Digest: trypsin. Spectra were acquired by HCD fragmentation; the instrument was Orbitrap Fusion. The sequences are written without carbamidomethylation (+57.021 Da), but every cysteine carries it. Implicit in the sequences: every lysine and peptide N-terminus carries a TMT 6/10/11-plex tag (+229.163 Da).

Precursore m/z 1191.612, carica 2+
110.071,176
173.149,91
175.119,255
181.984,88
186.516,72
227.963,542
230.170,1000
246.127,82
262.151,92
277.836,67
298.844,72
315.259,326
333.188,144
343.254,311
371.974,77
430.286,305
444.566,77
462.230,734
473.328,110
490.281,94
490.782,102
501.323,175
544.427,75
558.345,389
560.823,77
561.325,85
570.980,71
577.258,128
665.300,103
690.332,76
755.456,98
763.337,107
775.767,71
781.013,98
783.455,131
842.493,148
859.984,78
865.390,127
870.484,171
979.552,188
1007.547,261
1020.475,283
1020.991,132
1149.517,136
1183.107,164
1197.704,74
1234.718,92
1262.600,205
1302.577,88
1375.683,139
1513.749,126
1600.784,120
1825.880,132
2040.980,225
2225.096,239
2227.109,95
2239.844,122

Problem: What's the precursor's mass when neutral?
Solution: Neutral mass = 2 × (m/z − 1.00728) = 2381.209 Da.

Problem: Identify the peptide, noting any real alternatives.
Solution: ISAGPQSHILEGVTWDEASR 0.99

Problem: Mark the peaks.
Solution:
110.071: imm H
175.119: y1
230.170: whole tag
262.151: y2
315.259: a1
333.188: y3
343.254: b1
430.286: b2
462.230: y4
473.328: a3
501.323: b3
558.345: b4
577.258: y5
755.456: a6
763.337: y6
783.455: b6
842.493: a7
870.484: b7
979.552: a8
1007.547: b8
1020.475: y9
1149.517: y10
1183.107: p-17^2
1262.600: y11
1375.683: y12

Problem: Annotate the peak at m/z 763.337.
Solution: The annotation at m/z 763.337 is y6, which stands for the last 6 residues (WDEASR), charge 1+.

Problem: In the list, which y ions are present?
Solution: y1, y2, y3, y4, y5, y6, y9, y10, y11 and y12.

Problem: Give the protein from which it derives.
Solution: Protein hu-li tai shao (hts, Q02645), residues 519 to 538; the same sequence is also encoded elsewhere (other genes: 3).

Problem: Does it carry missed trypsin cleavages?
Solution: No.